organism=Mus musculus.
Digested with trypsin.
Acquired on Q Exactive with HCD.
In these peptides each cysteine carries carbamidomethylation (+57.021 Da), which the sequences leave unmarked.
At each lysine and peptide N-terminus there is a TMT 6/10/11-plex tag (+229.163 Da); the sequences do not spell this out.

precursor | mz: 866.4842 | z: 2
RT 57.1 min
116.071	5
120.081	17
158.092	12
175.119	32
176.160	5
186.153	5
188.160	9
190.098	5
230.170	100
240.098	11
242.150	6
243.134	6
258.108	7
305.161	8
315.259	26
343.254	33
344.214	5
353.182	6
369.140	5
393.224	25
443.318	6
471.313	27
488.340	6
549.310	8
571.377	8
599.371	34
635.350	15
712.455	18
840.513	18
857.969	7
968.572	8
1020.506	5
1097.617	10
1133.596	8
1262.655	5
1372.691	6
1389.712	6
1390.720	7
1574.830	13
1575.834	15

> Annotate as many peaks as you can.
y1 +R 175.119 | y3 +AF 393.224 | y5 +LE 635.350 | y8 +QQE 1020.506 | y9 +L 1133.596 | y11 +QQ 1389.712 | b1 +L 343.254 | b2 +Q 471.313 | b3 +Q 599.371 | b4 +L 712.455 | b5 +Q 840.513 | b6 +Q 968.572 | b7 +E 1097.617 | y1-NH3 158.092 | y2-NH3 305.161 | y11-NH3 1372.691 | a1 315.259 | a2 443.318 | a3 571.377 | parent-NH3^2+ 857.969 | internal-QE-H2O 240.098 | internal-QL 242.150 | internal-EL 243.134 | internal-QE 258.108 | immonium F 120.081 | cleaved tag 230.170 | y11 isotope 1390.720

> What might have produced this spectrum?
* LQQLQQELEAFR (confidence 0.99)

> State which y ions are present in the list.
y1, y3, y5, y8, y9 and y11.

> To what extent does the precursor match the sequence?
The m/z calculates to 866.4832, so the error is +1.2 ppm.

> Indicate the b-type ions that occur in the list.
b1, b2, b3, b4, b5, b6 and b7.